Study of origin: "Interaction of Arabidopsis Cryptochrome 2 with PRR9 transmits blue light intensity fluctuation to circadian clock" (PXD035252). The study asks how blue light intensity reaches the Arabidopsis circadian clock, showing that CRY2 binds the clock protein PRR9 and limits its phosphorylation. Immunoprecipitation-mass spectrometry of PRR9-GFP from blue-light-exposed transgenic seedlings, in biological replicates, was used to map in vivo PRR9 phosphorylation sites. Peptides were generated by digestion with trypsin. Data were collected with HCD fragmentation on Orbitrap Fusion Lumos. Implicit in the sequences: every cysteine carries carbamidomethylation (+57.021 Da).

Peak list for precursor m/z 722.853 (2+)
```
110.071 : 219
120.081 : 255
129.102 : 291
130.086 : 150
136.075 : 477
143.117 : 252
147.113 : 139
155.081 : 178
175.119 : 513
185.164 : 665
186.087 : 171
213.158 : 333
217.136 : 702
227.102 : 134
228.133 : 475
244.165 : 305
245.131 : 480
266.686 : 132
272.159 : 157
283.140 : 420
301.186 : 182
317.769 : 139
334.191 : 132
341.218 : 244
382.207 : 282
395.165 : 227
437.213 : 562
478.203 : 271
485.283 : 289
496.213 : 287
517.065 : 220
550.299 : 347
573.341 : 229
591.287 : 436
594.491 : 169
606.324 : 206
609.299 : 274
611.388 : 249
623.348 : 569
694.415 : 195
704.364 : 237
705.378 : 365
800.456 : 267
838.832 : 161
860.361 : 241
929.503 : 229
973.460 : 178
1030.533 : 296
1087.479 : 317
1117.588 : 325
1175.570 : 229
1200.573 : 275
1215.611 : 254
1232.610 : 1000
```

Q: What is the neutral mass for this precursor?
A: 1443.691 Da, the result of (m/z minus 1.00728) times 2.

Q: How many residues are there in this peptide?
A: Peptide length = 12 residues.

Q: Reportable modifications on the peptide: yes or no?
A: Modifications to report: none.

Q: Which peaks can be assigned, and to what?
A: y1 147.113, y2 244.165, y7 860.361, y9 1087.479, y10 1200.573, b2 245.131, y1-H2O 129.102, y1-NH3 130.086, a2 217.136

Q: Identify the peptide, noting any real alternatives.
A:
1. MLLNLDEDEQPK (0.99)

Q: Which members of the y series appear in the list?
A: y1, y2, y7, y9 and y10.